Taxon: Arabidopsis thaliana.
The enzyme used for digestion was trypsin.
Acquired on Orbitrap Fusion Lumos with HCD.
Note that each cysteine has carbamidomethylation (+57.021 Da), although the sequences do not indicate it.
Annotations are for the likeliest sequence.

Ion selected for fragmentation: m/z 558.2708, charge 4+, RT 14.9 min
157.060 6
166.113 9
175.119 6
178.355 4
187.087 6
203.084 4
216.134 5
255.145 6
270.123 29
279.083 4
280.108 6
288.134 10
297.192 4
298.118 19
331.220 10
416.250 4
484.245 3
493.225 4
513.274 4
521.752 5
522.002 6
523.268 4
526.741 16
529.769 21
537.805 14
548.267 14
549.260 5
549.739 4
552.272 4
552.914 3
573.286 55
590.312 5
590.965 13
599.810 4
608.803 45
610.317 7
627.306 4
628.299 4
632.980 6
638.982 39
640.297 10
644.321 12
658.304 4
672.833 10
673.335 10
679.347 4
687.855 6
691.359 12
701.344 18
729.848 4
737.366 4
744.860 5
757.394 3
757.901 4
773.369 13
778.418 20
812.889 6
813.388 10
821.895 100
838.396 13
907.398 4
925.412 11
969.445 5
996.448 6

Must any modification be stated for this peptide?
Nope.

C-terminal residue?
R = arginine.

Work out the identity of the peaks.
166.113 y2++, 175.119 y1, 216.134 internal SK, 288.134 a2, 298.118 b2-H2O, 331.220 y2, 529.769 y9++, 548.267 y17+++, 573.286 y10++, 590.965 y18+++, 608.803 y11++, 638.982 y20+++, 644.321 y12++, 672.833 y13++, 673.335 y13++ isotope, 701.344 y14++, 744.860 y15++, 773.369 y16++, 812.889 y17-H2O++, 813.388 y17-NH3++, 821.895 y17++, 925.412 b10-H2O, 996.448 b11-H2O

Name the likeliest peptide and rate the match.
1. EWGSKPGSGGAASGQNEAIDRR (0.99)

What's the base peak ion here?
The annotation at m/z 821.895 is y17++, which stands for the last 17 residues (PGSGGAASGQNEAIDRR), charge 2+.

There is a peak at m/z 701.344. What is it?
The peak at m/z 701.344 comes from y14++, that is, the last 14 residues (GGAASGQNEAIDRR), charge 2+.

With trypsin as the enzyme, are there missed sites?
1; cleavage was missed after R21.